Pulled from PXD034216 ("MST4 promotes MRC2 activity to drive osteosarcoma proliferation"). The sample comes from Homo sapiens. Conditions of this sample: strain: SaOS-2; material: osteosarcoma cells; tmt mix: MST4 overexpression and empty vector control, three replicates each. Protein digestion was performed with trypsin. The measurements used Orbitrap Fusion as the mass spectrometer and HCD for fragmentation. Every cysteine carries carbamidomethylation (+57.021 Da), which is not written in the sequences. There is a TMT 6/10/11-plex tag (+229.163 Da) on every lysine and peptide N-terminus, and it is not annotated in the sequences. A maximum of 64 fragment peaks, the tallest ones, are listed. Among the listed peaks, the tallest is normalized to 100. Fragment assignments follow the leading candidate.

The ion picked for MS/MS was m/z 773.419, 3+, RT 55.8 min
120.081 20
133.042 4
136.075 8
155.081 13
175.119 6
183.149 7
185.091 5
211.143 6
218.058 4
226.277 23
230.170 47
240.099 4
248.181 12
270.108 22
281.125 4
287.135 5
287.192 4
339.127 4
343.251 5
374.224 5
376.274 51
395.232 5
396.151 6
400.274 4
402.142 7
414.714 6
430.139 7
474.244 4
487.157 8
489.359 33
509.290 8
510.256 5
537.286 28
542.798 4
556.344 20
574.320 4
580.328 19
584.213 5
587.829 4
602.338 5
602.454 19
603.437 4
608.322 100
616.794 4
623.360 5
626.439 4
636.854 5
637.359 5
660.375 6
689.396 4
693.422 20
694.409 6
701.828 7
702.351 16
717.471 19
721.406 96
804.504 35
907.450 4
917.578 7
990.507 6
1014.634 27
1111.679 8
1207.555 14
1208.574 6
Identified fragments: 376.274: y1 +K; 489.359: y2 +L; 717.471: y4 +DL; 804.504: y5 +S; 917.578: y6 +L; 1014.634: y7 +P; 1111.679: y8 +P; 556.344: y8²⁺; 287.192: b1 +G; 374.224: b2 +S; 537.286: b3 +Y; 608.322: b4 +A; 721.406: b5 +I; 990.507: b8 +PGD; 1207.555: b10 +CG; 509.290: a3; 580.328: a4; 155.081: PG internal; 183.149: IP-CO internal; 211.143: IP internal; 218.058: CG internal; 270.108: PGD internal; 430.139: PGDC internal; 487.157: PGDCG internal; 510.256: PPLSD internal; 584.213: PGDCGP internal; 133.042: imm(C(cam)); 136.075: imm(Y); 230.170: intact tag
Interpretation: GSYAIPGDCGPPLSDLLK (almost certain)
PTMs: only the fixed ones
Bonds covered: 13 of 17
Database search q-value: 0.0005
Protein: Serine/threonine-protein kinase STK11 (STK11, Q15831)
Taxon: Homo sapiens
Neutral mass: 2317.235 Da
Order not fixed by the main ion series: P6-D8, C9-G10, D15-L16